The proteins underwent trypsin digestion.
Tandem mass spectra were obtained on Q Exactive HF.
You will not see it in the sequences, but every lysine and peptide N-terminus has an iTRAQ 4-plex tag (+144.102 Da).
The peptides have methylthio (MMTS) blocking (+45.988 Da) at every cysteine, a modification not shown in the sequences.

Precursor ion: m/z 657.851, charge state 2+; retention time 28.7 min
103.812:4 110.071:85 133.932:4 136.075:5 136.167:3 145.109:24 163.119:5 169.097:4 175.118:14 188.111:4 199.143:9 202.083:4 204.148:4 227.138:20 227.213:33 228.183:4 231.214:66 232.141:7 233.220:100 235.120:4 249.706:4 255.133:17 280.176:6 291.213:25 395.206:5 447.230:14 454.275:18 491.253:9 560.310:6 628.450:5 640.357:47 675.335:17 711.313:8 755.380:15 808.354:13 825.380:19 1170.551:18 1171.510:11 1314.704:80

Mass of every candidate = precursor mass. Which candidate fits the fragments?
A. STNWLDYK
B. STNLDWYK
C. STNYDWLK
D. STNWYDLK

B

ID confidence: 0.99
Fragment matches: {"291.213": "y1+", "454.275": "y2+", "640.357": "y3+", "755.380": "y4+", "232.141": "b1+", "447.230": "b3+", "560.310": "b4+", "675.335": "b5+", "204.148": "a1+", "136.075": "imm. Y", "145.109": "intact tag"}